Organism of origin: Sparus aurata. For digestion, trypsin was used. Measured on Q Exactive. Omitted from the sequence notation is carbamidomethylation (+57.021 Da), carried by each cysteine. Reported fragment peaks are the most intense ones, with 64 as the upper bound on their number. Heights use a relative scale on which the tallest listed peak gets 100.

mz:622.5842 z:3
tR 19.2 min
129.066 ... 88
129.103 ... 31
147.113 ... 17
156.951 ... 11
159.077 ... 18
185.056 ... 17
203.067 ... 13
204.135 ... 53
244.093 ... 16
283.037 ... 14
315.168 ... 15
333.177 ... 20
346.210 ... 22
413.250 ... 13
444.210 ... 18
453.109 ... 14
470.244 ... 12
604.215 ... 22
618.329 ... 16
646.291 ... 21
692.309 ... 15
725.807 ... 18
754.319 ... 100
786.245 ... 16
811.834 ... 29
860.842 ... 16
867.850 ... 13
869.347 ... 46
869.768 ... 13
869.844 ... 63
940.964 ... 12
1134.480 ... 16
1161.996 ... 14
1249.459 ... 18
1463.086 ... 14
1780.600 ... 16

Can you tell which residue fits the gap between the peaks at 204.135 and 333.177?
The difference is 129.042, which corresponds to glutamate (E), residue mass 129.043.

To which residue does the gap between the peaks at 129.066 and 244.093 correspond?
The distance between the peaks is 115.027, which fits the residue mass of aspartate (D), 115.027.

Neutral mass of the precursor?
1864.731 Da, obtained as 3 × (m/z − 1.00728).

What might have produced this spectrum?
GADDGCRPESECAQEGK, almost certain

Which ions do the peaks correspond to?
754.319 [y13^2], 129.066 [b2], 869.844 [y15^2 M+1], 204.135 [y2], 869.347 [y15^2], 129.103 [y1-18], 811.834 [y14^2], 333.177 [y3], 444.210 [y4-17], 725.807 [y12^2], 147.113 [y1], 1134.480 [y10], 244.093 [b3], 860.842 [y15-17^2], 315.168 [y3-18], 692.309 [y6]

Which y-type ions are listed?
y1, y2, y3, y6, y10, y12, y13, y14 and y15.